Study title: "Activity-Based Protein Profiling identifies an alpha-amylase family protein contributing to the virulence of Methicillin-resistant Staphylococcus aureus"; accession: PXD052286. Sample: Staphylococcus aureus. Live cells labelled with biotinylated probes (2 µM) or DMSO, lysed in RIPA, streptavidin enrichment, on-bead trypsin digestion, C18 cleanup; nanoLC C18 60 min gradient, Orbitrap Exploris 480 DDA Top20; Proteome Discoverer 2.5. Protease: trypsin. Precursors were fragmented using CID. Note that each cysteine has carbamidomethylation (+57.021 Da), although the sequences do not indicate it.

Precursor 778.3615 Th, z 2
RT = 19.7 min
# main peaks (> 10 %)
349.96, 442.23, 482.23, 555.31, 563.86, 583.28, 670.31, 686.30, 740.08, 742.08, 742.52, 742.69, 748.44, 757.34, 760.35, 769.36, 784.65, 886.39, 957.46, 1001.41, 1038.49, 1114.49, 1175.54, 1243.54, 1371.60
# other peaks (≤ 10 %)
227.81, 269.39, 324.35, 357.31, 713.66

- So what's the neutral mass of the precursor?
  Computed: 1554.708 Da. Method: (m/z − 1.00728) × 2.

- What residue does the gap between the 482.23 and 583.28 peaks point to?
  The match is threonine (T): gap 101.05, residue mass 101.05.

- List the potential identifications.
  ALGAEIDESSTTSM(+15.99)K - secure

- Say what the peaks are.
  y9 1001.41; y10 1114.49; y11 1243.54; y7 757.34; y8 886.39; parent-H2O++ 769.36; y6 670.31; y5 583.28; y13++ 686.30; b5 442.23; b6 555.31; y4 482.23; y13 1371.60; b12 1175.54

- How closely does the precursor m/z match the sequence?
  With a calculated m/z of 778.3614, the error comes to +0.1 ppm.